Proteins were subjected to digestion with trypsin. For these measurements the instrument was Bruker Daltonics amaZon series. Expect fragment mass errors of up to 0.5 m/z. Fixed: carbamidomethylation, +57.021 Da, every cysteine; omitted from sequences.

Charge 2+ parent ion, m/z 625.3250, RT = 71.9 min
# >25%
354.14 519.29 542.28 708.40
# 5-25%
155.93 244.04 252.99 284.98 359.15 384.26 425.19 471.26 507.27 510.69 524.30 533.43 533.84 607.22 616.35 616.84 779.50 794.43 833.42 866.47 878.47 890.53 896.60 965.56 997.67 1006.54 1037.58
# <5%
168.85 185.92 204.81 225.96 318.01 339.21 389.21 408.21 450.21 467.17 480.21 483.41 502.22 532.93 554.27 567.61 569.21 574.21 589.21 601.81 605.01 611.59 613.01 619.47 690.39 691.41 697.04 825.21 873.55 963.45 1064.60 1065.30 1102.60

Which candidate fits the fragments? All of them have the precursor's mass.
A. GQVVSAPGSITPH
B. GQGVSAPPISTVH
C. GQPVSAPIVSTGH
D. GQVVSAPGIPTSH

Result: A, GQVVSAPGSITPH. The b and y ion matches total 20 for A, 4 for B, 6 for C and 15 for D.

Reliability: 99%
Fragment annotation: y1 = 155.93, b2 = 185.92, y2 = 252.99, b3 = 284.98, y3 = 354.14, b4 = 384.26, y4 = 467.17, b5 = 471.26, y10^2 = 483.41, b6-18 = 524.30, y11^2 = 532.93, b6 = 542.28, y5 = 554.27, prec-18^2 = 616.35, y7-18 = 690.39, y7 = 708.40, y8 = 779.50, y9 = 866.47, b10-18 = 878.47, b10 = 896.60, y10 = 965.56, b11 = 997.67, y11 = 1064.60